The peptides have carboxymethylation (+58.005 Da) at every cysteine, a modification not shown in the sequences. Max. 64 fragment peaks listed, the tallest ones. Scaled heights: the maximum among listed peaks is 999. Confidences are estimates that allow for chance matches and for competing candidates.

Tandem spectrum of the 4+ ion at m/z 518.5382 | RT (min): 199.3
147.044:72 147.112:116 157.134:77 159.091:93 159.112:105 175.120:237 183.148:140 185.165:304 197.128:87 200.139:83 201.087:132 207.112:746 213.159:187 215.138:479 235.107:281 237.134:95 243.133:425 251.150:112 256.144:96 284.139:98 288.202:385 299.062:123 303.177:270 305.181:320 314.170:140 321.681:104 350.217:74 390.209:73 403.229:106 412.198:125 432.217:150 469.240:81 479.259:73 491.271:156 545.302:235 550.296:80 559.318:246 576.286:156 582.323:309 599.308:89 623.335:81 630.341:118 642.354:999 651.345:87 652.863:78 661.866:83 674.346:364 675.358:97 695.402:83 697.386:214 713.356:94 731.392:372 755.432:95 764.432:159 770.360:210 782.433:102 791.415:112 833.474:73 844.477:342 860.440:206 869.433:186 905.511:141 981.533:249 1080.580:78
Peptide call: VLAKPHQMPWQLPLEQR (confidence 99%)
Mods: none | Elemental formula: C95H151N27O23S | Calculated mass: 2070.1197 Da | Precursor error: +1.9 ppm | Explained intensity: 27% | Bond coverage: 9 of 16 | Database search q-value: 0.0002 | Organism: Callithrix jacchus | Precursor neutral mass: 2070.124 Da | Order not fixed by the main ion series: V1-L2, A3-H6, Q7-M8, P9-Q11
Ion assignments:
147.044 72 ?
147.112 116 ?
157.134 77 ?
159.091 93 immonium W
159.112 105 ?
175.120 237 y1
183.148 140 ?
185.165 304 a2
197.128 87 ?
200.139 83 ?
201.087 132 ?
207.112 746 ?
213.159 187 b2
215.138 479 ?
235.107 281 ?
237.134 95 ?
243.133 425 ?
251.150 112 ?
256.144 96 ?
284.139 98 ?
288.202 385 ?
299.062 123 ?
303.177 270 y2
305.181 320 ?
314.170 140 ?
321.681 104 y5^2
350.217 74 ?
390.209 73 ?
403.229 106 ?
412.198 125 PWQ internal
432.217 150 y3
469.240 81 ?
479.259 73 ?
491.271 156 KPHQ internal
545.302 235 y4
550.296 80 ?
559.318 246 ?
576.286 156 ?
582.323 309 ?
599.308 89 ?
623.335 81 ?
630.341 118 ?
642.354 999 y5
651.345 87 ?
652.863 78 ?
661.866 83 ?
674.346 364 ?
675.358 97 ?
695.402 83 ?
697.386 214 ?
713.356 94 y11^2
731.392 372 ?
755.432 95 y6
764.432 159 ?
770.360 210 ?
782.433 102 ?
791.415 112 ?
833.474 73 ?
844.477 342 ?
860.440 206 ?
869.433 186 ?
905.511 141 b8
981.533 249 ?
1080.580 78 ?

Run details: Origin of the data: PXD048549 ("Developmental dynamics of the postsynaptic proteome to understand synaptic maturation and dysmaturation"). The study's record names Callithrix jacchus and Mus musculus. Conditions of this sample: health: normal; time: adult; extract: postsynaptic density fraction. Proteins were subjected to digestion with trypsin. Instrument and fragmentation method: Q Exactive HF-X, HCD.